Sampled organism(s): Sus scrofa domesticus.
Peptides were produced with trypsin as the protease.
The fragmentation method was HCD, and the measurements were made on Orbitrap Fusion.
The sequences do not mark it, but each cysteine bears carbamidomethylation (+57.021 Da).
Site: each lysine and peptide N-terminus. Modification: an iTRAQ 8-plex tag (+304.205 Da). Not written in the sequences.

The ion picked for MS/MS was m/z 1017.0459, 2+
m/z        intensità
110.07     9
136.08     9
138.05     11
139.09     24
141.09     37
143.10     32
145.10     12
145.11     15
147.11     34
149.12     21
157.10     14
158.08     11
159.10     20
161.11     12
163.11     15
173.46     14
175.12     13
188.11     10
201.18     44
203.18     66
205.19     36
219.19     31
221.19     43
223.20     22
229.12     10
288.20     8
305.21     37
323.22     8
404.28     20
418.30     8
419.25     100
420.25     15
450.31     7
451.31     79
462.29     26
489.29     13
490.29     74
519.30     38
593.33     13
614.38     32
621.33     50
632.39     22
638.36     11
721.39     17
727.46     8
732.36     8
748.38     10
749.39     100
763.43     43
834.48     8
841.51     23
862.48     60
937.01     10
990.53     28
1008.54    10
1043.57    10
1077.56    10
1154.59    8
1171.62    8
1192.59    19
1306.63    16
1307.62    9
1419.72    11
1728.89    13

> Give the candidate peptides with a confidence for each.
NAMQIQSDNLYK (99%)

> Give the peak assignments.
imm. Y = 136.08; b1 = 419.25; y1 = 451.31; a2 = 462.29; b2 = 490.29; a3 = 593.33; y2 = 614.38; b3 = 621.33; a4 = 721.39; y3 = 727.46; b4-NH3 = 732.36; b4 = 749.39; a5 = 834.48; y4 = 841.51; b5 = 862.48; b6 = 990.53; parent-NH3²⁺ = 1008.54; y6 = 1043.57; b7 = 1077.56; y7-NH3 = 1154.59; y7 = 1171.62; b8 = 1192.59; b9 = 1306.63; b10 = 1419.72

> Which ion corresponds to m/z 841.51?
The m/z 841.51 peak is y4, meaning the last 4 residues (NLYK), charge 1+.

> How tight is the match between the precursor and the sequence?
A theoretical m/z of 1017.0509 puts the error at -4.9 ppm.